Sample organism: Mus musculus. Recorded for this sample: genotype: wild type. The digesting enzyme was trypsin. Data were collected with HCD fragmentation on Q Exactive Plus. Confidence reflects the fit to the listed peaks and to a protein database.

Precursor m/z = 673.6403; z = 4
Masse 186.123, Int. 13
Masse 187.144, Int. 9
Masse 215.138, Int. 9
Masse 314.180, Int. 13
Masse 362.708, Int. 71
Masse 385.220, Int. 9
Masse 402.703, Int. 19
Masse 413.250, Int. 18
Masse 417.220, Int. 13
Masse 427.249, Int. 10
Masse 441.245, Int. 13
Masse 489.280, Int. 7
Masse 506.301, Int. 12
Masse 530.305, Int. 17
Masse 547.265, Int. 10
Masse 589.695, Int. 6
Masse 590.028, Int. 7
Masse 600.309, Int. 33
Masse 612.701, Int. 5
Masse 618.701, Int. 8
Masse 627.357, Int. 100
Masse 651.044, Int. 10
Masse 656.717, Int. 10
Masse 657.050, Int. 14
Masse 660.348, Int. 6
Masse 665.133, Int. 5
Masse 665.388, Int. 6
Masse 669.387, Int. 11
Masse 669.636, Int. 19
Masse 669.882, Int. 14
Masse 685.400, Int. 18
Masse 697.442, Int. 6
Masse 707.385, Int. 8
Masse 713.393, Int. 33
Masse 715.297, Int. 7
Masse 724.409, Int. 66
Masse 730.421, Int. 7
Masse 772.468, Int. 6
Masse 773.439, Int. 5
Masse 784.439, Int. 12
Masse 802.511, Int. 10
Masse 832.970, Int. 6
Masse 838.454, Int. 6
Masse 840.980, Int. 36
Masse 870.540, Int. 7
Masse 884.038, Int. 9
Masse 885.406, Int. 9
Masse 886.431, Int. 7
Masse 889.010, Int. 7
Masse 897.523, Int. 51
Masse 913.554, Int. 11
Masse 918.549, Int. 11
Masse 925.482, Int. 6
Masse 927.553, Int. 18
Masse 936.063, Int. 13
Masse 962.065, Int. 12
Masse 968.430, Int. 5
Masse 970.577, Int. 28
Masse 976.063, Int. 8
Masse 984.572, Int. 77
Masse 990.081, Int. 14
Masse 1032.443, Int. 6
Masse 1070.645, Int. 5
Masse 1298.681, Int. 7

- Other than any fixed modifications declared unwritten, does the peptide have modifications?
  Reportable modification: yes; carbamidomethylation on K7.

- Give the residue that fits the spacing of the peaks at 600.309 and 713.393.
  The two peaks differ by 113.084; this matches leucine or isoleucine (L/I), residue mass 113.084.

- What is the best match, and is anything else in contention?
  RVESQLK[Carbamidomethyl]ILIRPLYSNPPLNGAR (0.90)

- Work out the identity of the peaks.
  m/z 314.180: y6++
m/z 362.708: y7++
m/z 385.220: b3+
m/z 417.220: y4+
m/z 441.245: b7-NH3++
m/z 506.301: b8++
m/z 530.305: y5+
m/z 589.695: b14+++
m/z 590.028: b14+++ isotope
m/z 600.309: b5+
m/z 618.701: b15+++
m/z 627.357: y6+
m/z 656.717: b16+++
m/z 657.050: b16+++ isotope
m/z 669.387: precursor-NH3++++
m/z 669.636: precursor-NH3++++ isotope
m/z 669.882: precursor-NH3++++ 2nd isotope
m/z 685.400: a6+
m/z 707.385: y7-NH3+
m/z 713.393: b6+
m/z 724.409: y7+
m/z 784.439: y14++
m/z 838.454: y8+
m/z 840.980: y15++
m/z 884.038: b14++
m/z 889.010: y16-NH3++
m/z 897.523: y16++
m/z 918.549: b15-H2O++
m/z 925.482: y9+
m/z 927.553: b15++
m/z 976.063: b16-NH3++
m/z 984.572: b16++
m/z 990.081: y17++
m/z 1298.681: y12+

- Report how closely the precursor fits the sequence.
  The error is -0.9 ppm, given a calculated m/z of 673.6409.

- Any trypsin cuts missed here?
  Total missed: 1 (after R1).

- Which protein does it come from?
  Aspartate aminotransferase, mitochondrial (Got2, P05202), residues 303 to 325.

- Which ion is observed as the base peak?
  m/z 627.357, ion y6+, the last 6 residues (PLNGAR), charge 1+.